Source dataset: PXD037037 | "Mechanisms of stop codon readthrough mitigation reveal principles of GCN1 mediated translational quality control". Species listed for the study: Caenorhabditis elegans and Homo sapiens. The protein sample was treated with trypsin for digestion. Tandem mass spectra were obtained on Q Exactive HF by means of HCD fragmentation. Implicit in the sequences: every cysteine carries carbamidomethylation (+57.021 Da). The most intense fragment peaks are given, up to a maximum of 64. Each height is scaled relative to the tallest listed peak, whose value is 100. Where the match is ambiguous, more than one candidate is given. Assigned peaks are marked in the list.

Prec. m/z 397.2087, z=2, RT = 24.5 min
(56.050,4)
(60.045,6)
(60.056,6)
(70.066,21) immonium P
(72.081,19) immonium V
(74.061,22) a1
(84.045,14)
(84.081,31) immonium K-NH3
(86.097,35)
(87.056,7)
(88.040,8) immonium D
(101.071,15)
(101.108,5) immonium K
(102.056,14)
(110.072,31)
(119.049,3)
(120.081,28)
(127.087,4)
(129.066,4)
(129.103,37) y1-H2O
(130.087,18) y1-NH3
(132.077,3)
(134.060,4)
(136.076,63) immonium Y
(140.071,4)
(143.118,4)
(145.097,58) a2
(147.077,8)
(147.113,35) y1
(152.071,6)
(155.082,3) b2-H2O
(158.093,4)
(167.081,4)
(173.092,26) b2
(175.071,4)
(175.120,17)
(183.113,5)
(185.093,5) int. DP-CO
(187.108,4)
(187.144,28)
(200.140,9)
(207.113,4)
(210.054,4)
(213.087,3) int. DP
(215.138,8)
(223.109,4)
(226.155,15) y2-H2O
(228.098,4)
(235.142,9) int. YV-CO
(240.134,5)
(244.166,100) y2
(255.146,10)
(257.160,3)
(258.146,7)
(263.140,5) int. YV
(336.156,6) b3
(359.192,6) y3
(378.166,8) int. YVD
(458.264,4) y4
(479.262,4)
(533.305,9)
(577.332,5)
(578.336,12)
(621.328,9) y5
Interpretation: TAYVDPK 99%
Modified residues: none | Chemical formula: C36H56N8O12 | Source protein: Trifunctional enzyme subunit alpha, mitochondrial (ech-1.2, Q9GYT0) | Precursor neutral mass: 792.403 Da | Order not shown by the fragments: T1-A2